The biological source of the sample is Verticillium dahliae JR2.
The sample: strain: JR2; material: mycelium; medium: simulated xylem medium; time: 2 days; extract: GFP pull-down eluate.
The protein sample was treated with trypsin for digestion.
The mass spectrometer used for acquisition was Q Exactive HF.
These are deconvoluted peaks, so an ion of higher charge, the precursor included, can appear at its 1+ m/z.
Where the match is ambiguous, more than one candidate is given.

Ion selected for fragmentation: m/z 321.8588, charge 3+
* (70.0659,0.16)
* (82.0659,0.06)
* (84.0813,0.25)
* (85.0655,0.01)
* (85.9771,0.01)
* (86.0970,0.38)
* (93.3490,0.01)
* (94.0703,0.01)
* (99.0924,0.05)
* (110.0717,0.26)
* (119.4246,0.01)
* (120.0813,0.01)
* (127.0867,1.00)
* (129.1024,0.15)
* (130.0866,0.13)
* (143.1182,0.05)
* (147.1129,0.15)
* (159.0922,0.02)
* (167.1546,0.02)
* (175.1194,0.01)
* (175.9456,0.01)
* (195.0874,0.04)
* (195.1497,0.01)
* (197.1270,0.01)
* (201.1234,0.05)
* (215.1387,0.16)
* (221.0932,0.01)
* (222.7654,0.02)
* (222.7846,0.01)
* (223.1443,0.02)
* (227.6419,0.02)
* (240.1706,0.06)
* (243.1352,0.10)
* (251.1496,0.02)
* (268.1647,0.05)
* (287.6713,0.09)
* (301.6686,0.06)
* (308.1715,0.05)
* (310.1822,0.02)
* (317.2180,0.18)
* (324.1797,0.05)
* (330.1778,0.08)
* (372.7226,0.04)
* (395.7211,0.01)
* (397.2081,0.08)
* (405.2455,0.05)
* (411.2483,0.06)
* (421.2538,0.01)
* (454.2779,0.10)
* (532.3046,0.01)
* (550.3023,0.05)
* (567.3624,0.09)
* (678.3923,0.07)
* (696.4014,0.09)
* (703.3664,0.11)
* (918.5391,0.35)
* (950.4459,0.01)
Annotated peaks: y1 +K 147.1129; y3 +GL 317.2180; y4 +H 454.2779; y4(2+) 227.6419; y5 +L 567.3624; y6 +E 696.4014; y7(2+) +L 405.2455; b2 +[Carbamidomethyl]-PL 268.1647; b3 +E 397.2081; b5(2+) +LH 324.1797; y1-18 129.1024; y1-17 130.0866; y6-18 678.3923; a1 127.0867; a2 240.1706; int. HG 195.0874; int. LE-28 215.1387; int. LE 243.1352; int. LH 251.1496; int. LHG 308.1715; int. LHGL 421.2538; immonium P 70.0659; immonium K-17 84.0813; immonium L/I 86.0970; immonium H 110.0717
Ranking:
1. [Carbamidomethyl]-PLELHGLK - 85%
Modifications: carbamidomethylation on the N-terminus
Precursor error: -0.4 ppm
Share of listed intensity explained: 74%
Bonds covered: 6 of 7
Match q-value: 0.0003
Species: Verticillium dahliae
Observed mass: 962.555 Da
Residues the ladder does not order: G6-L7